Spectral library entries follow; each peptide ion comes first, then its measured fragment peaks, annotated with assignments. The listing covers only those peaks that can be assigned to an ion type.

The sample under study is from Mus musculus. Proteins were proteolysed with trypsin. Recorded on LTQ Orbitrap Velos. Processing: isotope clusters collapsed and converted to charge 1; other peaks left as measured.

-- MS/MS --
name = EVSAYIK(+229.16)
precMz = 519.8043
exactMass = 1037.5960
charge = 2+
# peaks
102.056: 17 [a1]
136.077: 55 [immonium Y]
159.077: 6 [internal-SA]
187.108: 4 [internal-VS]
201.125: 100 [a2]
211.109: 13 [b2-H2O]
229.120: 19 [b2]
230.171: 20 [whole tag]
298.142: 26 [b3-H2O]
316.152: 9 [b3]
322.142: 7 [internal-SAY]
369.180: 9 [b4-H2O]
376.279: 95 [y1]
387.192: 4 [b4]
489.363: 80 [y2]
652.429: 60 [y3]
723.463: 19 [y4]
810.498: 43 [y5]
Conf.: 98%

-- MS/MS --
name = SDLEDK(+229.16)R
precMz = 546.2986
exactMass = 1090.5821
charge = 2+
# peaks
102.055: 3 [immonium E]
112.087: 9 [immonium R-NH3]
158.093: 4 [y1-NH3]
175.072: 11 [a2]
175.119: 39 [y1]
203.067: 20 [b2]
230.171: 42 [whole tag]
316.152: 8 [b3]
358.164: 3 [internal-DLE]
388.729: 4 [y4^2]
436.759: 4 [y5-NH3^2]
445.190: 3 [b4]
515.353: 11 [y2-NH3]
532.378: 100 [y2]
602.332: 4 [internal-EDK(+229.16)]
630.378: 21 [y3-NH3]
647.405: 9 [y3]
759.425: 15 [y4-NH3]
889.533: 56 [y5]
1091.593: 85 [precursor]
Conf.: 95%